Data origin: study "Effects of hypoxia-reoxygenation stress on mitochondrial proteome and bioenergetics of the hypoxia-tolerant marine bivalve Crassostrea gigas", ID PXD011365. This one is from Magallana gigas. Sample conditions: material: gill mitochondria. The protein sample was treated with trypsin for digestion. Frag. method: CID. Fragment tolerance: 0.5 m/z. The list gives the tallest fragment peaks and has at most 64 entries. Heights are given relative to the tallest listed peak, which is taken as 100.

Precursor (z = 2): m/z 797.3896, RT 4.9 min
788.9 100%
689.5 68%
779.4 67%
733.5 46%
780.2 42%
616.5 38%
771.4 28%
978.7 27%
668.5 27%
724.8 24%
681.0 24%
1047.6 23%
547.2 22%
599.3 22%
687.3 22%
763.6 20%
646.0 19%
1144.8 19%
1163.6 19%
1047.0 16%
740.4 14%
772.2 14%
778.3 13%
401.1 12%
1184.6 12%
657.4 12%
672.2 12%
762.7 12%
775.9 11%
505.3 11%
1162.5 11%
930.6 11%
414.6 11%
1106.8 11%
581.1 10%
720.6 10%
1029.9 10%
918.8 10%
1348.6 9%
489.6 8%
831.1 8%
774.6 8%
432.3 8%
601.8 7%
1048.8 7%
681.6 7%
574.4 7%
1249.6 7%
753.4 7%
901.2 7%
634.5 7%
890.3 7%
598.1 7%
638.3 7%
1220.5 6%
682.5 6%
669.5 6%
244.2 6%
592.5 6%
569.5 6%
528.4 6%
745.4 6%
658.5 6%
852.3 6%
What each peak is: 432.3: b4+, 547.2: b5+, 616.5: y5+, 646.0: y11++, 689.5: y12++, 724.8: b13++, 745.4: b7-H2O+, 763.6: b7+, 918.8: y8+, 978.7: b9+, 1047.6: y9+, 1048.8: y9+ M+1, 1106.8: b10+, 1144.8: y10-H2O+, 1162.5: y10+, 1220.5: b11+, 1348.6: b12+
Peptide matches:
1) SESKDESSKQNQVK | 99%
Modifications: none | Elemental formula: C63H108N20O28 | Calculated mass: 1592.7642 Da | Precursor error: +0.3 ppm | Explained intensity: 31% | Neutral mass: 1592.765 Da | Order taken from the database: S1-E2, S8-K9